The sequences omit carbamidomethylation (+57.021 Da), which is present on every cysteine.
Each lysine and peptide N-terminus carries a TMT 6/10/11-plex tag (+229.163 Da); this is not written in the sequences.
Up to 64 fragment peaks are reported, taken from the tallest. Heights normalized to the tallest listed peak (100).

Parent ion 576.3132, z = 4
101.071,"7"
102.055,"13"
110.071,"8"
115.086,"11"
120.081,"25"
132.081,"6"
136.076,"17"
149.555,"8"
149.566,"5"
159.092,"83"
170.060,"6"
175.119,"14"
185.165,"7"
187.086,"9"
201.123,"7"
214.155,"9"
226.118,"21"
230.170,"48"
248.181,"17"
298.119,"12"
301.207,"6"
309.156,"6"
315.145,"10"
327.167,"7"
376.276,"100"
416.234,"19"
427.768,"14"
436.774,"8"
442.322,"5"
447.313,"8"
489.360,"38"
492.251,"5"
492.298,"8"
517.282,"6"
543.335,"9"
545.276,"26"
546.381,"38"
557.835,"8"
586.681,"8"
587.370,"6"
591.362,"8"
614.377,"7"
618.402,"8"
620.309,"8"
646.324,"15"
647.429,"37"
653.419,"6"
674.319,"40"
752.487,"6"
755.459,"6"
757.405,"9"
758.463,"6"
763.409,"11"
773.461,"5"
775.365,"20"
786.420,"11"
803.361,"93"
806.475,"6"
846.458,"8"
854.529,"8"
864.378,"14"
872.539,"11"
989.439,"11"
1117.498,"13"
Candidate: ADEEEWQIVTPQTGLK (0.99)
Mods: only the fixed ones; Monoisotopic mass: 2301.2258 Da; Share of listed intensity explained: 69%; Backbone bonds with an ion: 12 of 15
Fragment annotation:
ion	m/z
y(1)	376.276
y(2)	489.360
y(3)	546.381
y(4)	647.429
y(6)	872.539
y(6)^2	436.774
b(1)	301.207
b(2)	416.234
b(3)	545.276
b(4)	674.319
b(5)	803.361
b(6)	989.439
b(7)	1117.498
y(5)-NH3	758.463
y(6)-H2O	854.529
y(6)-H2O^2	427.768
a(3)	517.282
a(4)	646.324
a(5)	775.365
int(VT)	201.123
int(PQ)	226.118
int(TPQ-H2O)	309.156
int(WQ)	315.145
int(TPQ)	327.167
imm Q	101.071
imm E	102.055
imm W	159.092
whole tag	230.170

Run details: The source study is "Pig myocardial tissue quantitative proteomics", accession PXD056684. The sample under study is from Sus scrofa domesticus. Myocardial proteins were digested with trypsin on 30K filters and labelled with TMT10plex. Peptides were separated on a 50 cm C18 nano-column with a 300 min gradient and analysed on an Orbitrap Fusion by DDA with HCD fragmentation. The sample: strain: Large White; material: myocardial tissue. Proteins were cut into peptides with trypsin. Mass spectrometer: Orbitrap Fusion. Fragmentation method: HCD.